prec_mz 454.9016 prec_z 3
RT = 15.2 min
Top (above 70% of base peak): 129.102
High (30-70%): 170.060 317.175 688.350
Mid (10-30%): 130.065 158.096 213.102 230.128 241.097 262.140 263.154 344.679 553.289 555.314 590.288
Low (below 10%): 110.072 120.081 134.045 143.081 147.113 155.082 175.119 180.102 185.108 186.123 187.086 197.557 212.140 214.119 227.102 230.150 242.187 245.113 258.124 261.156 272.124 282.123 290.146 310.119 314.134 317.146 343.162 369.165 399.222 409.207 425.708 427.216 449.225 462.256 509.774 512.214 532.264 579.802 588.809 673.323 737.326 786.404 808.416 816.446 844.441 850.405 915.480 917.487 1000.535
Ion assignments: y1 = 134.045 | y2 = 262.140 | y4 = 462.256 | y6 = 688.350 | y6^2 = 344.679 | y7 = 816.446 | y8 = 917.487 | y9^2 = 509.774 | y10^2 = 553.289 | y11^2 = 588.809 | b2 = 258.124 | y2-NH3 = 245.113 | y9-H2O = 1000.535 | y11-H2O^2 = 579.802 | a2 = 230.128 | parent-NH3^3 = 449.225 | internal PES = 314.134 | internal PESL = 427.216 | internal PESLK = 555.314
Suggested sequence: WASTTKPESLKD, probability 99%
PTMs: none
Calculated mass: 1361.6827 Da
Error: +0.2 ppm
Bond coverage: 9 of 11
Protein's organism: Sordaria macrospora
Neutral mass: 1361.683 Da
Specificity: one end was not made by the enzyme

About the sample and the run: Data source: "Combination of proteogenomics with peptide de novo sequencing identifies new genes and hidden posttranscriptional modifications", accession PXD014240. Taxonomy: Sordaria macrospora. The sample: strain: R19027 (wild type); genotype: wild type; genome: PRJNA391581; material: mycelium; time: 7 days; medium: BMM liquid medium; method: trypsin digestion, pH 8. The peptides come from proteins digested with trypsin.